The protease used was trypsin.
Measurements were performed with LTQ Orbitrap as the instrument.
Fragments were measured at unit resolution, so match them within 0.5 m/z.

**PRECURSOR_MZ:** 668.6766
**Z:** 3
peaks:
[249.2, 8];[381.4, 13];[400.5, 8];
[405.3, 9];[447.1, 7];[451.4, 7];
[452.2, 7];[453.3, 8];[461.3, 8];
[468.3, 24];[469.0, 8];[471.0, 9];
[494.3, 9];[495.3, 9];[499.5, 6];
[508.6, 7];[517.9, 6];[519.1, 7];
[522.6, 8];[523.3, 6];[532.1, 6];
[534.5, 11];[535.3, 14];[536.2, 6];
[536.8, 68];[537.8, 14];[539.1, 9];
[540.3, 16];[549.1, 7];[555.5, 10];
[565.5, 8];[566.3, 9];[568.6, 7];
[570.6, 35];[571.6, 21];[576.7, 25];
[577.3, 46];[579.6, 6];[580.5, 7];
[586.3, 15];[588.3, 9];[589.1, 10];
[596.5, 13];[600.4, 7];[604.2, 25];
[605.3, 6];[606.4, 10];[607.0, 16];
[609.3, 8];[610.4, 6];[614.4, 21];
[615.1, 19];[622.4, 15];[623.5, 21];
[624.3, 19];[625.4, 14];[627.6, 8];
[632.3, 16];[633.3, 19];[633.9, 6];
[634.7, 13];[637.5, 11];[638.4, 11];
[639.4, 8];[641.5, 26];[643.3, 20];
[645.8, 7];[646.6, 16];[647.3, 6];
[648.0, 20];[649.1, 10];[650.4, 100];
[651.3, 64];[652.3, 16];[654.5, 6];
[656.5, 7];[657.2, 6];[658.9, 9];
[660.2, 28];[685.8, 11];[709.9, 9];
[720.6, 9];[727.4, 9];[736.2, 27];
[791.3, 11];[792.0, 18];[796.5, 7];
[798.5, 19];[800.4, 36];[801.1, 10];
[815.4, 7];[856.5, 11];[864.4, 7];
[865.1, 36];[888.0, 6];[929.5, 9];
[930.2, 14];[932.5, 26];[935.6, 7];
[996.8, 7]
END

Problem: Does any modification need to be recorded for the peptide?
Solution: No, there is none to report.

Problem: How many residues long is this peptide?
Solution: 17 residues in total.

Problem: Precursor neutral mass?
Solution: Multiplying (m/z − 1.00728) by 3 gives a neutral mass of 2003.008 Da.

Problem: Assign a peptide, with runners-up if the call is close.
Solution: YLKEGEPDHHIVPNVEK (99%)

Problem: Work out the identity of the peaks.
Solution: 249.2 a2 | 405.3 b3 | 468.3 y8++ | 535.3 b9++ | 536.8 y9++ | 577.3 b15+++ | 586.3 y5 | 709.9 b12++ | 798.5 y7 | 800.4 y14++ | 815.4 b14++ | 864.4 y15++ | 865.1 b15++ | 929.5 b16++ | 932.5 b8 | 935.6 y8

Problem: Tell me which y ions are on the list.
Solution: y5, y7, y8, y9, y14 and y15.

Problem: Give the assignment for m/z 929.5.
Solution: The ion b16++ accounts for m/z 929.5: the first 16 residues (YLKEGEPDHHIVPNVE), charge 2+.

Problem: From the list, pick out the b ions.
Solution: b3, b8, b9, b12, b14, b15 and b16.

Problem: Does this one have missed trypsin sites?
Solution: Total missed: 1 (after K3).